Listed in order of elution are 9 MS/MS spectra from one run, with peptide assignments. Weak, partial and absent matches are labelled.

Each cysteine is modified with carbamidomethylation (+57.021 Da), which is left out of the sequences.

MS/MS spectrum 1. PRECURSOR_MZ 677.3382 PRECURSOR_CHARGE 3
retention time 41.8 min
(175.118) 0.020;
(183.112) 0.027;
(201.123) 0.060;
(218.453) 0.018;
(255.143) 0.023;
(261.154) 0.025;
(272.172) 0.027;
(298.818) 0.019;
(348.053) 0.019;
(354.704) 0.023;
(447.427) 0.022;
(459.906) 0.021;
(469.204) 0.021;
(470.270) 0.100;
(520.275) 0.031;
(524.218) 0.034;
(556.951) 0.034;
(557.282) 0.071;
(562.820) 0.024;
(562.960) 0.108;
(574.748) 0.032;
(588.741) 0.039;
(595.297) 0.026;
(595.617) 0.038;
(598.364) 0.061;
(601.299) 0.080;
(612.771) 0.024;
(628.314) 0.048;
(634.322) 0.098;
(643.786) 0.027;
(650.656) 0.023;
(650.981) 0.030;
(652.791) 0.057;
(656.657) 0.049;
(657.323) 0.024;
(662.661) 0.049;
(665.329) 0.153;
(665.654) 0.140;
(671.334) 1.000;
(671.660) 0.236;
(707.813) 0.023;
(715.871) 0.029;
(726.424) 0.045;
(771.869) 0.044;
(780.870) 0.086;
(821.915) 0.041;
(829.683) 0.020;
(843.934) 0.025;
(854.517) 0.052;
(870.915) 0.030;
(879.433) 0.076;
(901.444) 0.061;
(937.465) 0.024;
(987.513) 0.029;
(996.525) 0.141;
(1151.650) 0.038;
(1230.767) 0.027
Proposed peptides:
  EVDQQLQPAEKQKPTPR with a calcium ion in place of two protons (+37.947 Da); the site is not settled, probability 0.90
Peak identities: 175.118: y1 | 201.123: a2 | 255.143: y2-NH3 | 272.172: y2 | 470.270: y4 | 562.960: y14+++ | 595.297: y10++ | 598.364: y5 | 601.299: y15+++ | 634.322: y16+++ | 643.786: b11-H2O++ | 652.791: b11++ | 671.334: parent-H2O+++ | 671.660: parent-NH3+++ | 707.813: b12-H2O++ | 715.871: y12++ | 726.424: y6 | 771.869: b13-H2O++ | 780.870: b13++ | 843.934: y14++ | 854.517: y7 | 870.915: b15-H2O++ | 901.444: y15++

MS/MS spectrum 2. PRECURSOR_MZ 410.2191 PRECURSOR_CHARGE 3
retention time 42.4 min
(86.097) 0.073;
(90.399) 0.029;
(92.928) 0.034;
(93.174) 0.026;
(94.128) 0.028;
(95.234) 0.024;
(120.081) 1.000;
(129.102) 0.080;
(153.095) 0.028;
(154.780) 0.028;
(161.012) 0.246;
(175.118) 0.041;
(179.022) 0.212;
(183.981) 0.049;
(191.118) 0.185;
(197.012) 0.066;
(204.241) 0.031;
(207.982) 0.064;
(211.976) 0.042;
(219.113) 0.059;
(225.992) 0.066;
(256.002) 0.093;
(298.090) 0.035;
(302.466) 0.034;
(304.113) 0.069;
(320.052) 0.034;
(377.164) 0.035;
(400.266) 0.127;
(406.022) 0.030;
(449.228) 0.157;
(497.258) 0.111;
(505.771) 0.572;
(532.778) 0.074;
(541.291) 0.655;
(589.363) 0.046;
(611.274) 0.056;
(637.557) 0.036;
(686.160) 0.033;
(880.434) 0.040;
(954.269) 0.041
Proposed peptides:
  FALEN[Ammonia-loss]RDKPR, probability 0.70
Peak identities: 86.097: Imm-L/I | 120.081: Imm-F | 175.118: y1 | 191.118: a2 | 219.113: b2 | 400.266: y3 | 449.228: y7++ | 497.258: y8-NH3++ | 505.771: y8++ | 532.778: y9-NH3++ | 541.291: y9++ | 880.434: y7-NH3

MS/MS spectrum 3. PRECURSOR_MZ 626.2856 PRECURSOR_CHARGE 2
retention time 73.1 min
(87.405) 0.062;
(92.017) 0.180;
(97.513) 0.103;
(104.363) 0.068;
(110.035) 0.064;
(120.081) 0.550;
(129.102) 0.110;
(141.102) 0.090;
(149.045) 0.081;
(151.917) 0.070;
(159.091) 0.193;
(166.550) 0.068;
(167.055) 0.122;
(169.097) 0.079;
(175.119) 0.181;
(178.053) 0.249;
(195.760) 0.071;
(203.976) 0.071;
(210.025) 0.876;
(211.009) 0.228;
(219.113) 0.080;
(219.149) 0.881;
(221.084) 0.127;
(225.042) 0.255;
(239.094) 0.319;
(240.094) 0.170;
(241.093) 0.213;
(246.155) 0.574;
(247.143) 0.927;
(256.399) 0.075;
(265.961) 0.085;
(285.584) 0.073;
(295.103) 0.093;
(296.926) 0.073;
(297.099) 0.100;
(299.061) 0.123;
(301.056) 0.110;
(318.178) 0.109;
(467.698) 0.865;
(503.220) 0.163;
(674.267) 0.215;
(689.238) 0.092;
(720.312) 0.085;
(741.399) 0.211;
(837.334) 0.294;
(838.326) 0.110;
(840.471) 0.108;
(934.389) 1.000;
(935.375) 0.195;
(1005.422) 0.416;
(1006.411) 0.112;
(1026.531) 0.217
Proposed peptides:
  VFAPYN[Ammonia-loss]SEDAR, probability 0.70
Peak identities: 120.081: Imm-F | 141.102: int. AP-CO | 169.097: int. AP | 175.119: y1 | 219.113: int. FA | 219.149: a2 | 246.155: y2 | 247.143: b2 | 318.178: b3 | 467.698: y8++ | 503.220: y9++ | 674.267: y6 | 689.238: int. PYN[Ammonia-loss]SED | 837.334: y7 | 934.389: y8 | 1005.422: y9 | 1006.411: b9

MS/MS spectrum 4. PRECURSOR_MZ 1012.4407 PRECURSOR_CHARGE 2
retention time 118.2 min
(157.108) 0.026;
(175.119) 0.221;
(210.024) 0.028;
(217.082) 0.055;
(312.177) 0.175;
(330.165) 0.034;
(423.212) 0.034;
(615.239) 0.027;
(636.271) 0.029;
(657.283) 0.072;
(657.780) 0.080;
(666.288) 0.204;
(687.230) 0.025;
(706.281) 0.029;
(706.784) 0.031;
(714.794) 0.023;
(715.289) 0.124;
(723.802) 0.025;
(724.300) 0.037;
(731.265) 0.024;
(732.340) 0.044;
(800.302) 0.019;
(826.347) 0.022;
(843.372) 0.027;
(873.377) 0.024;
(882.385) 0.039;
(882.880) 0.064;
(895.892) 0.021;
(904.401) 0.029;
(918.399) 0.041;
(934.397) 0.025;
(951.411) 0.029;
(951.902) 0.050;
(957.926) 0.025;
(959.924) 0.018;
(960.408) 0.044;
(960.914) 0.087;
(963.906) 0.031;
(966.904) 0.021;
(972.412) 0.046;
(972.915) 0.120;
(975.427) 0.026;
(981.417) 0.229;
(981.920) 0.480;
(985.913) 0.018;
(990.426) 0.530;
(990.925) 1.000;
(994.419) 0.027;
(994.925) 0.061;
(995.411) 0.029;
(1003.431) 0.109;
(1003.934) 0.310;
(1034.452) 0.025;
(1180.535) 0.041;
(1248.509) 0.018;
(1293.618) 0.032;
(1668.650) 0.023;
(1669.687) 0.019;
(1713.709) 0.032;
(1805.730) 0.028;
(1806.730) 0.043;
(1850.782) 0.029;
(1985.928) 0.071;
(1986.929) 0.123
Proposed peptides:
  SELFTDIYVGEQYEHR with a calcium ion in place of two protons (+37.947 Da); the site is not settled, probability 0.90
Peak identities: 157.108: y1-H2O | 175.119: y1 | 217.082: b2 | 312.177: y2 | 330.165: b3 | 423.212: y3-H2O | 714.794: y11-H2O++ | 715.289: y11-NH3++ | 723.802: y11++ | 724.300: y11++ isotope | 732.340: y5 | 843.372: y6-H2O | 895.892: y14-NH3++ | 904.401: y14++ | 918.399: y7 | 959.924: y15-H2O++ | 960.408: y15-NH3++ | 960.914: y15-NH3++ isotope | 1003.431: parent-H2O++ | 1180.535: y9 | 1293.618: y10

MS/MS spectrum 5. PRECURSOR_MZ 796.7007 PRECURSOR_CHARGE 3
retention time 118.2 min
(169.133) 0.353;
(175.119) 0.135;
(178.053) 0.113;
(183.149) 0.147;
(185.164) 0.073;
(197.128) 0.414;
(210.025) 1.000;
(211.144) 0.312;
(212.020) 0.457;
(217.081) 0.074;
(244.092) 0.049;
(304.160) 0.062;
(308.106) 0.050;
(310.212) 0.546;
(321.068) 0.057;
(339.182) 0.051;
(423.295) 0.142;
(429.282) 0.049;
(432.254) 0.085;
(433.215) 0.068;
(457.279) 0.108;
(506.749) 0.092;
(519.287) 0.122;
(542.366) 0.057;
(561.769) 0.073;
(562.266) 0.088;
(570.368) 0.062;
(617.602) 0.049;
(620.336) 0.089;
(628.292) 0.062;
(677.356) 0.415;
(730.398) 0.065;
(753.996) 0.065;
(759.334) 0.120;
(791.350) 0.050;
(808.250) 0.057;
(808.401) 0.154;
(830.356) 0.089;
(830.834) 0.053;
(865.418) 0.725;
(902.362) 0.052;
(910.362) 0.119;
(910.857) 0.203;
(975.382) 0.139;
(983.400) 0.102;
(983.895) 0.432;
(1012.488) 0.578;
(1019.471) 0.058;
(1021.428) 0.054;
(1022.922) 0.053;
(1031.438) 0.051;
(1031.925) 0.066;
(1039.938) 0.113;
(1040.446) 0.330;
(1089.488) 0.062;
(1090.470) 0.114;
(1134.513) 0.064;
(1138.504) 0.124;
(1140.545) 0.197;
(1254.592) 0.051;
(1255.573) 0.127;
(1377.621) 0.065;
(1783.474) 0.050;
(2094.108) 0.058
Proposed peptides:
  IPVIFCCENN[Deamidated]QFGMGTSKER, probability 0.95
PTMs: deamidation on N10
Backbone bonds with an ion: 17 of 19
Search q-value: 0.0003
Peak identities: 169.133: int. PV-CO | 175.119: y1 | 183.149: a2 | 197.128: int. PV | 211.144: b2 | 244.092: int. EN | 304.160: y2 | 308.106: int. FC | 310.212: b3 | 321.068: int. CC | 339.182: y6++ | 423.295: b4 | 432.254: y3 | 433.215: y8++ | 457.279: int. PVIF | 506.749: y9++ | 519.287: y4 | 542.366: a5 | 561.769: y10-H2O++ | 562.266: y10-NH3++ | 570.368: b5 | 620.336: y5 | 628.292: y11++ | 677.356: y6 | 730.398: b6 | 808.401: y7 | 865.418: y8 | 983.400: y16++ | 1012.488: y9 | 1019.471: b8 | 1031.438: y17-NH3++ | 1039.938: y17++ | 1089.488: y18++ | 1140.545: y10 | 1255.573: y11

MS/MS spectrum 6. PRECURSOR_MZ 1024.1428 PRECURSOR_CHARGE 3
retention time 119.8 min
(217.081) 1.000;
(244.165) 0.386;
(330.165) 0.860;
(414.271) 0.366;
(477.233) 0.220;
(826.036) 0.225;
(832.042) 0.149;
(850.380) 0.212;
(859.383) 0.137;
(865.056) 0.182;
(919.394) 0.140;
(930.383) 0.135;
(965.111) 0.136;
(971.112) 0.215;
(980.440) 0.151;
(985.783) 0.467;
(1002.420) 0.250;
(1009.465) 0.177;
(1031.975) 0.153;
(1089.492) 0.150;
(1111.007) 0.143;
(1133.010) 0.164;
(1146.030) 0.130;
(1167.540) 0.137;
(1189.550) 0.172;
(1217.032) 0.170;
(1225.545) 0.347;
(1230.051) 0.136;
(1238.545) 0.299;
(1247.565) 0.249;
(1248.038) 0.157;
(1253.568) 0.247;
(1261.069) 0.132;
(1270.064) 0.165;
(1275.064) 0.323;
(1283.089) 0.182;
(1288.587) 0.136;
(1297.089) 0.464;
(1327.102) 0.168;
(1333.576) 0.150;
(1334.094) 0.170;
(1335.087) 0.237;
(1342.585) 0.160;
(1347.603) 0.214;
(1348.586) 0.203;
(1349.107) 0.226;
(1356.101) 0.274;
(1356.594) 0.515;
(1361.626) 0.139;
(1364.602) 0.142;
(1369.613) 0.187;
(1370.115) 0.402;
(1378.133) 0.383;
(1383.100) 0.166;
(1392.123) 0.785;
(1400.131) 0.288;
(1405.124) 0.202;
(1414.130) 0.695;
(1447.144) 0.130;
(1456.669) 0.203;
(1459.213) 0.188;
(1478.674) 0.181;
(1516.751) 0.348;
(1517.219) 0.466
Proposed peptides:
  SELFTDIYVGEQYEHRTTQGTVYAKP plus a calcium ion in place of two protons (+37.947 Da), site not determined, probability 0.40
Peak identities: 217.081: b2 | 244.165: y2 | 330.165: b3 | 477.233: b4 | 1133.010: y19++ | 1189.550: y20++ | 1238.545: b21-H2O++ | 1297.089: b22++ | 1369.613: b23-H2O++ | 1370.115: b23-H2O++ isotope | 1405.124: b24-H2O++ | 1414.130: b24++

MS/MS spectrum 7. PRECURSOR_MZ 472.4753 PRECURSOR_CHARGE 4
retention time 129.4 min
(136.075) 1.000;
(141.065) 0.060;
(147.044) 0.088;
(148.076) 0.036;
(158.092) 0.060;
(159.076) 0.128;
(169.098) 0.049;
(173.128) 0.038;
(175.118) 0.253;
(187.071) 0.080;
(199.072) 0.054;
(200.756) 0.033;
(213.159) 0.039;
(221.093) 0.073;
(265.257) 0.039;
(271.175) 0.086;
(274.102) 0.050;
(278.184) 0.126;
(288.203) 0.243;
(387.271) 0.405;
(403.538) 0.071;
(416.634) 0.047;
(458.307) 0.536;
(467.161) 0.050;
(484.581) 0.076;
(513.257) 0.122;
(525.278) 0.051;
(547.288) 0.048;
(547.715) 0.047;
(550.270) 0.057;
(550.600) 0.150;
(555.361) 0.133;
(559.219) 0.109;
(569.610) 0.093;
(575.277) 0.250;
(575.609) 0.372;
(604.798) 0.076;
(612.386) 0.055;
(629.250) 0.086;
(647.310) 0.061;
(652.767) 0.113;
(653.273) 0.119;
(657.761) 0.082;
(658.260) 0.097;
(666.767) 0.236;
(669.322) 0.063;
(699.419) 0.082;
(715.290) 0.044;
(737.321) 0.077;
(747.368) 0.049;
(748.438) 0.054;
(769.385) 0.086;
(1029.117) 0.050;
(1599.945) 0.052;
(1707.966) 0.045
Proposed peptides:
  YGESLEDTIAASGPAVLR with a calcium ion in place of two protons (+37.947 Da); the site is not settled, probability 0.90
Peak identities: 136.075: Imm-Y | 141.065: int. AS-H2O | 158.092: y1-NH3 | 159.076: int. AS | 169.098: int. PA | 175.118: y1 | 187.071: int. GE | 213.159: int. VL | 221.093: b2 | 271.175: y2-NH3 | 274.102: int. GES | 278.184: y5++ | 288.203: y2 | 387.271: y3 | 458.307: y4 | 555.361: y5 | 604.798: y12++ | 612.386: y6 | 669.322: y13++ | 699.419: y7 | 769.385: y15++

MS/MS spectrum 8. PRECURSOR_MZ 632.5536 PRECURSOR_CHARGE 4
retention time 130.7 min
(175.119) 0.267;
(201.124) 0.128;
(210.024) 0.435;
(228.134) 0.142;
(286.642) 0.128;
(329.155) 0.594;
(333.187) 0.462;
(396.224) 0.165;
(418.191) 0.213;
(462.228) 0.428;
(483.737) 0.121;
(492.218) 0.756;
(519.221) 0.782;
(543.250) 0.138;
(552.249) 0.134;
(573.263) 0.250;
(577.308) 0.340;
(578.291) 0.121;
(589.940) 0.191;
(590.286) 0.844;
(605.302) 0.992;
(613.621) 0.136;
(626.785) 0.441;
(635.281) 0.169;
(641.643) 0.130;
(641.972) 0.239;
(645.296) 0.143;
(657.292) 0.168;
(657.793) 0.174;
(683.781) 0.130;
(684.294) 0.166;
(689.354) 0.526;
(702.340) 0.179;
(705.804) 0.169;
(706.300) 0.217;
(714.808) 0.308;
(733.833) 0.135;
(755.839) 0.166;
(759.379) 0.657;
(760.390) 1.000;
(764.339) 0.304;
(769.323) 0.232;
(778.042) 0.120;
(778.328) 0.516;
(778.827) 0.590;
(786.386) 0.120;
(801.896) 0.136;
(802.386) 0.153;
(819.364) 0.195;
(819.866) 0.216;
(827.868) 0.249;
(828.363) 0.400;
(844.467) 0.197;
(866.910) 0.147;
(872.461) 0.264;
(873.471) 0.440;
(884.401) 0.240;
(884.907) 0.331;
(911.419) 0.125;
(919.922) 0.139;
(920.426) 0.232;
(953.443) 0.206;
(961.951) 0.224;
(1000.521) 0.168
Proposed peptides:
  RGDYIPGLQVDGMDVLAVQEGTR, carrying a calcium ion in place of two protons (+37.947 Da) at an undetermined site, probability 0.90
Peak identities: 175.119: y1 | 228.134: int. QV | 286.642: y5-H2O++ | 329.155: b3 | 333.187: y3 | 396.224: int. PGLQ | 462.228: y4 | 492.218: b4 | 573.263: y5-NH3 | 577.308: a5 | 590.286: y5 | 605.302: b5 | 657.292: y12++ | 657.793: y12++ isotope | 689.354: y6 | 705.804: y13-H2O++ | 706.300: y13-NH3++ | 714.808: y13++ | 759.379: b7 | 760.390: y7 | 764.339: y14++ | 769.323: b14-H2O++ | 778.328: b14++ | 778.827: b14++ isotope | 819.866: y15-NH3++ | 827.868: b15++ | 828.363: y15++ | 844.467: a8 | 872.461: b8 | 873.471: y8 | 884.401: b16++ | 884.907: y16++ | 911.419: b17-NH3++ | 919.922: b17++ | 920.426: b17++ isotope | 953.443: y18-NH3++ | 961.951: y18++ | 1000.521: b9

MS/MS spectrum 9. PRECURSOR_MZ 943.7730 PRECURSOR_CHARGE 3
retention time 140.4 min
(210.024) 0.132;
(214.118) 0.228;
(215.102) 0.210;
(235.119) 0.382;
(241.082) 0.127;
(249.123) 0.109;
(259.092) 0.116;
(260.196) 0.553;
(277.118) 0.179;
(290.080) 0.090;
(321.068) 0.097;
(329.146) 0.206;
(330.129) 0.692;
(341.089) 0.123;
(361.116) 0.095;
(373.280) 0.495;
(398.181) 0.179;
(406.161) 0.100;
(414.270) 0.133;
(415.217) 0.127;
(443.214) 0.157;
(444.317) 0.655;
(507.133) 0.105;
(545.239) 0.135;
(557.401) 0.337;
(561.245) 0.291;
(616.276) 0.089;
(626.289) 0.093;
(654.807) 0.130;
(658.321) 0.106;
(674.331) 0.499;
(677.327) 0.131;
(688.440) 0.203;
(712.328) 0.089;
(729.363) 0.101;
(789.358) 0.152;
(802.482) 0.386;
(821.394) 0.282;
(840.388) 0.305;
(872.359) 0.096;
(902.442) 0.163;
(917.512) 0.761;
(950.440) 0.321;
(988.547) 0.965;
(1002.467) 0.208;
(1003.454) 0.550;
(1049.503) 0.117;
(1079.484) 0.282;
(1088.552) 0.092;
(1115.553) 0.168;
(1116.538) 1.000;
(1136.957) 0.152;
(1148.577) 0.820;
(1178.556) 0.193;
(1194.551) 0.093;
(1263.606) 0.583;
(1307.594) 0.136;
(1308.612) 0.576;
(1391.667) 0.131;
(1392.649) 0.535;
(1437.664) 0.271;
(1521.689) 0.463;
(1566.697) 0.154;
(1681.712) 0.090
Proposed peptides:
  N[Deamidated]VDIPHYYLFEECCADNMLALIK, probability 0.95
PTMs: deamidation on N1
Backbone bonds with an ion: 19 of 22
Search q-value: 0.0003
Peak identities: 215.102: b2 | 235.119: int. PH | 241.082: int. EE-H2O | 249.123: int. FE-CO | 259.092: int. EE | 260.196: y2 | 277.118: int. FE | 290.080: int. EC | 321.068: int. CC | 330.129: b3 | 361.116: int. DNM | 373.280: y3 | 398.181: int. PHY | 406.161: int. FEE | 415.217: a4 | 443.214: b4 | 444.317: y4 | 507.133: int. CCAD | 557.401: y5 | 561.245: int. PHYY | 654.807: y11++ | 674.331: int. PHYYL | 677.327: b6 | 688.440: y6 | 802.482: y7 | 821.394: int. PHYYLF | 840.388: b7 | 917.512: y8 | 988.547: y9 | 1003.454: b8 | 1116.538: b9 | 1136.957: b18++ | 1148.577: y10 | 1263.606: b10 | 1308.612: y11 | 1392.649: b11 | 1437.664: y12 | 1521.689: b12 | 1566.697: y13 | 1681.712: b13

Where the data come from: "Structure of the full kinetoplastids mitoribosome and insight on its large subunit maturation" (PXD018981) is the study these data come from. Species listed for the study: Leishmania tarentolae and Trypanosoma cruzi cruzi. Digestion enzyme: trypsin. Acquisition instrument: Q Exactive.